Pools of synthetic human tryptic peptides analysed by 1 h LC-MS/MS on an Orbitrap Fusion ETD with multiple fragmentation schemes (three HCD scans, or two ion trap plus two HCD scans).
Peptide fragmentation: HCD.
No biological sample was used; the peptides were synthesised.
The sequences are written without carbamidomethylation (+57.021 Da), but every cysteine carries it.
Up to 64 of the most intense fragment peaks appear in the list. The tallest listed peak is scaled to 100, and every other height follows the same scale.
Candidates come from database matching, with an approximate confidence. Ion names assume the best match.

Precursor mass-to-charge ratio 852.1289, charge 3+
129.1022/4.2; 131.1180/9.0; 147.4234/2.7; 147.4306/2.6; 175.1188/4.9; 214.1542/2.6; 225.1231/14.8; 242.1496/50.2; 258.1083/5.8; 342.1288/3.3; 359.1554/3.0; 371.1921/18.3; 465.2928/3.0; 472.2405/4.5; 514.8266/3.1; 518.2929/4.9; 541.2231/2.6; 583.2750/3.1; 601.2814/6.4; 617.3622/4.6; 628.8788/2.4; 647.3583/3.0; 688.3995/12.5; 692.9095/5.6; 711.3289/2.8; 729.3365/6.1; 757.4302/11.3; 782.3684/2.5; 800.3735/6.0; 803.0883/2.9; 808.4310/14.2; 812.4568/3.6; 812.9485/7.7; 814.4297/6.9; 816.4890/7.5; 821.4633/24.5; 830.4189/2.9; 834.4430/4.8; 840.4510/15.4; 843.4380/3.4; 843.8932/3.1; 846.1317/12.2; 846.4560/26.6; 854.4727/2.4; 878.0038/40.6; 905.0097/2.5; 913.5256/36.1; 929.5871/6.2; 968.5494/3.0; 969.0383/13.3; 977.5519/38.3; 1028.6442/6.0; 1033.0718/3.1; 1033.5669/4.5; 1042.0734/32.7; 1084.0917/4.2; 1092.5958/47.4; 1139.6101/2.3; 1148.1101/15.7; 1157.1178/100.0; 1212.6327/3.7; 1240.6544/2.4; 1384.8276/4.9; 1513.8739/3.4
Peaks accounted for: {"y1": 175.1188, "a2": 214.1542, "b2-NH3": 225.1231, "b2": 242.1496, "internal-QE": 258.1083, "internal-QET": 359.1554, "b3": 371.1921, "y8++": 465.2928, "b4": 472.2405, "y9++": 514.8266, "y4": 518.2929, "b5-H2O": 583.2750, "b5": 601.2814, "y5": 617.3622, "y11++": 628.8788, "y6": 688.3995, "y12++": 692.9095, "b6-H2O": 711.3289, "b6": 729.3365, "y13++": 757.4302, "b7-H2O": 782.3684, "b7": 800.3735, "y14-H2O++": 812.4568, "y14-NH3++": 812.9485, "y21+++": 814.4297, "y7": 816.4890, "y14++": 821.4633, "precursor-H2O+++": 846.1317, "precursor-NH3+++": 846.4560, "y15++": 878.0038, "y16-NH3++": 905.0097, "y16++": 913.5256, "y17-H2O++": 968.5494, "y17-NH3++": 969.0383, "y17++": 977.5519, "y9": 1028.6442, "y18-H2O++": 1033.0718, "y18-NH3++": 1033.5669, "y18++": 1042.0734, "y19-NH3++": 1084.0917, "y19++": 1092.5958, "y20-H2O++": 1148.1101, "y20++": 1157.1178, "y21-NH3++": 1212.6327, "y12": 1384.8276}
Candidate: LQETEQALQEQEVVLKAVTLER (prob. 0.99)
Mods: none | Elemental formula: C110H188N30O39 | Intensity explained: 87% | Backbone bonds with an ion: 18 of 21 | Measured neutral mass: 2553.365 Da | Order taken from the database: E12-V13, T19-E21